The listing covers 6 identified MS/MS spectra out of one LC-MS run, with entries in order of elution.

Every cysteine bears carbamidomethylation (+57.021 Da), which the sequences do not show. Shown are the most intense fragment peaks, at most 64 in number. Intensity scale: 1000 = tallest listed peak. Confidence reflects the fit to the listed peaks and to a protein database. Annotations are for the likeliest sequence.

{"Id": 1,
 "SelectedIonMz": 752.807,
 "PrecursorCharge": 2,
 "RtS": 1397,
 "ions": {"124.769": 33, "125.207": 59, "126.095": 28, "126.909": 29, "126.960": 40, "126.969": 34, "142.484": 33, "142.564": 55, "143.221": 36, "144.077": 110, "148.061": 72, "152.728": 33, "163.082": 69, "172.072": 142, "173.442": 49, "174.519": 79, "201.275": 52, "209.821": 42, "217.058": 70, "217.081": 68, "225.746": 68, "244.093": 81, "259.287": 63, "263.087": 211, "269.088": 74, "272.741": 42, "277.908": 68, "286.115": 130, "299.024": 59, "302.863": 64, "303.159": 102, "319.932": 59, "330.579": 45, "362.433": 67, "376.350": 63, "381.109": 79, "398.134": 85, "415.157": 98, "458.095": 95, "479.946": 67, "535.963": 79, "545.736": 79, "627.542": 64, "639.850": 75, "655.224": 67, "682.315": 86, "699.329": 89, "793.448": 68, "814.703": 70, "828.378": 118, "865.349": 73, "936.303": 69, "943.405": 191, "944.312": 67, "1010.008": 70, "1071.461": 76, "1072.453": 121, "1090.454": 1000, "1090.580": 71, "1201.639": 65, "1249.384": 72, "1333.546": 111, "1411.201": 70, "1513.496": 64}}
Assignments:
1090.45: y10
263.09: y2
172.07: b1
286.12: b2
1072.45: y10-H2O
1333.55: y12
144.08: a1
415.16: b3
398.13: b3-NH3
244.09: internal NE
545.74: y10^2
269.09: b2-NH3
865.35: y7
148.06: y1
217.08: internal TD
Putative peptide: (+43.01)-QNEPGAKETDEDE
Conf.: probable, 90%

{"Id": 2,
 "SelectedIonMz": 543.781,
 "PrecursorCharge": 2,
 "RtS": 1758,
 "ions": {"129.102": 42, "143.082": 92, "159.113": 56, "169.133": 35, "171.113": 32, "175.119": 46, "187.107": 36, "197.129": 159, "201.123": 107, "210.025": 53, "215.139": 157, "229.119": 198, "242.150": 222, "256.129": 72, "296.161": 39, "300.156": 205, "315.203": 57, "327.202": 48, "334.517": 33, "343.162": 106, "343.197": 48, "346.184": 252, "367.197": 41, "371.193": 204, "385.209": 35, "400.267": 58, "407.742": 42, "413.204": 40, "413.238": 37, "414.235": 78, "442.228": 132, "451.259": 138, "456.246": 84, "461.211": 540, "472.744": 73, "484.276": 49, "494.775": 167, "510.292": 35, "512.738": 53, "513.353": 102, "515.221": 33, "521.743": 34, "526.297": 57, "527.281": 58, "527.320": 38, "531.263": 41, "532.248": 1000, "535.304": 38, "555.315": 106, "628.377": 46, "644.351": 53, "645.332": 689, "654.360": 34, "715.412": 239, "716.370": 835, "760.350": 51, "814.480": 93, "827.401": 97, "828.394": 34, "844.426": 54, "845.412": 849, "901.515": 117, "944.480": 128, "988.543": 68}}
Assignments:
532.25: y5
845.41: y8
716.37: y7
645.33: y6
461.21: y4
346.18: y3
242.15: b3
300.16: internal AVE
371.19: b4
229.12: internal VE
442.23: b5
944.48: y9
201.12: internal VE-CO
555.32: b6
827.40: y8-H2O
143.08: b2
414.24: a5
472.74: y9^2
343.20: a4
175.12: y1
527.32: a6
413.24: internal VEAL
385.21: internal EALA
515.22: y5-NH3
171.11: internal AV
Putative peptide: AAVEALAN(+0.98)GNR
Conf.: confident, 98%

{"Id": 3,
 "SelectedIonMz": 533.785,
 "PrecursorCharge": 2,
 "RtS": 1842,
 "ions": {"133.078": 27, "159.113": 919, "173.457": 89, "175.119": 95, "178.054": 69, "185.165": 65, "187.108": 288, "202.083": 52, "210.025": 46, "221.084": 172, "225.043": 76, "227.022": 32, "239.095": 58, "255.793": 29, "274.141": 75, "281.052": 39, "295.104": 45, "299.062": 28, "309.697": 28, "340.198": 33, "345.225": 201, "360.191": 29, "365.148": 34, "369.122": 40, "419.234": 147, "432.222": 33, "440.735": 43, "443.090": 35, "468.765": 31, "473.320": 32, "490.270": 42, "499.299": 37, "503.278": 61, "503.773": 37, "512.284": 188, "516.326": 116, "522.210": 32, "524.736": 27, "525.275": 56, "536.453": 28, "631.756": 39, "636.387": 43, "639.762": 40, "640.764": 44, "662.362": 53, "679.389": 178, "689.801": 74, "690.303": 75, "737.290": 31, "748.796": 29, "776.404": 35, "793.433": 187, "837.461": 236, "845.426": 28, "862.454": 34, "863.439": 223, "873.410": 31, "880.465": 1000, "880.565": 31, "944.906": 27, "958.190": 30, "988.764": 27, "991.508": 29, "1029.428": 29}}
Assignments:
880.47: y7
159.11: a2
187.11: b2
863.44: y7-NH3
345.23: y3
793.43: y6
679.39: y5
516.33: y4
175.12: y1
274.14: b3
525.28: prec-NH3^2
662.36: y5-NH3
202.08: internal SN
440.74: y7^2
490.27: y8^2
499.30: y4-NH3
776.40: y6-NH3
365.15: internal SNY
862.45: y7-H2O
432.22: y7-NH3^2
340.20: y5^2
Putative peptide: SVSNYK(+43.01)GIR
Conf.: probable, 90%

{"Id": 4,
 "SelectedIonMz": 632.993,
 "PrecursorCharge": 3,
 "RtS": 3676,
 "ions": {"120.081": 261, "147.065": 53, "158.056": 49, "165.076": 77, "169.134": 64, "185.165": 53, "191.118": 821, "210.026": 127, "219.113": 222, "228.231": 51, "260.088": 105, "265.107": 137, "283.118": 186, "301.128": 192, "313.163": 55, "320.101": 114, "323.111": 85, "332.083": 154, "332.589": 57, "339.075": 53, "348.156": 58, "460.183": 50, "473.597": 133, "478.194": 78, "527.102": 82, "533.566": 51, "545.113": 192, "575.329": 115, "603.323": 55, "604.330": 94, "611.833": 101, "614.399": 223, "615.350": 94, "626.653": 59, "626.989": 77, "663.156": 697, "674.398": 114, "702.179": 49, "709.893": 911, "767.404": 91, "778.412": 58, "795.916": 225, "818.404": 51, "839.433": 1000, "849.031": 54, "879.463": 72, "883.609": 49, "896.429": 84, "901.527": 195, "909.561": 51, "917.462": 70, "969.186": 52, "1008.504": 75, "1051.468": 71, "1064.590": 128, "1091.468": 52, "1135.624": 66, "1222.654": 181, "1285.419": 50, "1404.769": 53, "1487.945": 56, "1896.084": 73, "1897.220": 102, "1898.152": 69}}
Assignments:
839.43: y17^2
709.89: y14^2
191.12: a2
120.08: F immonium
795.92: y16^2
219.11: b2
901.53: y9
1222.65: y12
1064.59: y10
575.33: y5
674.40: y6
260.09: internal SGD
611.83: y12^2
767.40: y15^2
478.19: b5
626.99: prec-NH3^3
1135.62: y11
626.65: prec-H2O^3
603.32: y12-NH3^2
1091.47: b12-H2O
460.18: b5-H2O
Putative peptide: AFSGDPVSAYGGIVASNRK as its M+1 isotope
Conf.: confident, 99%

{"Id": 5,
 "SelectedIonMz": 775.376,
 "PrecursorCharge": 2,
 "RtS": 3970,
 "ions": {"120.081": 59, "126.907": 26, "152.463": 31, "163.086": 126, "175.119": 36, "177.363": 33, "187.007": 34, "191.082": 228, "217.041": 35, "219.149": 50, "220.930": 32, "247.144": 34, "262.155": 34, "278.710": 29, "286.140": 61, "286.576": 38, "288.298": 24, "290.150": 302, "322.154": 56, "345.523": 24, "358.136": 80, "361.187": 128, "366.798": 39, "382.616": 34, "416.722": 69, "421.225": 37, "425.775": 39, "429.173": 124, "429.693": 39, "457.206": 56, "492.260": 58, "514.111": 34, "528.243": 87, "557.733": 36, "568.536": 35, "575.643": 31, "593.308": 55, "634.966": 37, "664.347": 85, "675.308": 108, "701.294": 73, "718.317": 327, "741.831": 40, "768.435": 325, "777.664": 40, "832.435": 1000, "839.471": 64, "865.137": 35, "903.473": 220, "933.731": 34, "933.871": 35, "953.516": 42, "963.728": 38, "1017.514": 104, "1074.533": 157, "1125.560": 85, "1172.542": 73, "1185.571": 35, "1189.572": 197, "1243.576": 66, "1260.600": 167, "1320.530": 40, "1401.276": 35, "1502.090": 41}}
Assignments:
832.44: y8
718.32: b7
768.44: y8-CH4SO
290.15: b2
191.08: b1
903.47: y9
1189.57: y12
1260.60: y13
1074.53: y11
361.19: b3
163.09: a1
1017.51: y10
1125.56: y12-CH4SO
664.35: y6
358.14: internal ADGN
1172.54: y12-NH3
701.29: b7-NH3
416.72: y8^2
1243.58: y13-NH3
839.47: y9-CH4SO
286.14: internal VAD
120.08: F immonium
492.26: y4
322.15: y2
593.31: y5
953.52: y10-CH4SO
421.23: y3
175.12: y1
262.16: a2
Putative peptide: (+43.01)-FVADGNAPAATAVM(+15.99)R
Conf.: probable, 85%

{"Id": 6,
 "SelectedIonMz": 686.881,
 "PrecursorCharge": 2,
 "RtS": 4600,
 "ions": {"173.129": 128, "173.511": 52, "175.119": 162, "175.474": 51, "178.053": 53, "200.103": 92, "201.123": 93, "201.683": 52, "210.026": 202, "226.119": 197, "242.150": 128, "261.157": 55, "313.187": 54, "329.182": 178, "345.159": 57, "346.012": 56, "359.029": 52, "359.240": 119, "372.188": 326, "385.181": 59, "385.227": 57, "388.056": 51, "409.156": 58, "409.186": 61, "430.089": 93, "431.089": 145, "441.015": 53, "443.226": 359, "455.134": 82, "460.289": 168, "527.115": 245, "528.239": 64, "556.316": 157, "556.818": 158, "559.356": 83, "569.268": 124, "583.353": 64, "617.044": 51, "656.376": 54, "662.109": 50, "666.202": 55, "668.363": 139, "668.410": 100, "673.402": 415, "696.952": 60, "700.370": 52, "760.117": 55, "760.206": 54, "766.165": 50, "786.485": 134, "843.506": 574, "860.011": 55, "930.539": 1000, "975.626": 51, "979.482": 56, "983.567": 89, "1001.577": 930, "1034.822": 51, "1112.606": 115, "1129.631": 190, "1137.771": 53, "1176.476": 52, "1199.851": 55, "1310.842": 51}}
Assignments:
930.54: y9
1001.58: y10
843.51: y8
673.40: y6
443.23: b4
372.19: b3
226.12: b2-H2O
1129.63: y11
329.18: internal ASGI
460.29: y4
175.12: y1
556.82: y11-H2O^2 13C
556.32: y11-H2O^2
786.49: y7
242.15: internal LQ
173.13: internal VT-CO
569.27: b6-H2O
359.24: y3
1112.61: y11-NH3
201.12: internal VT
200.10: internal QA
983.57: y10-H2O
559.36: y5
385.23: y7-NH3^2
313.19: internal LQA
656.38: y6-NH3
700.37: b7
Putative peptide: (+43.01)-SLQASGINVTAIR
Conf.: probable, 90%

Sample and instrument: The specimen is from Dehalococcoides mccartyi CBDB1. The digestion used trypsin.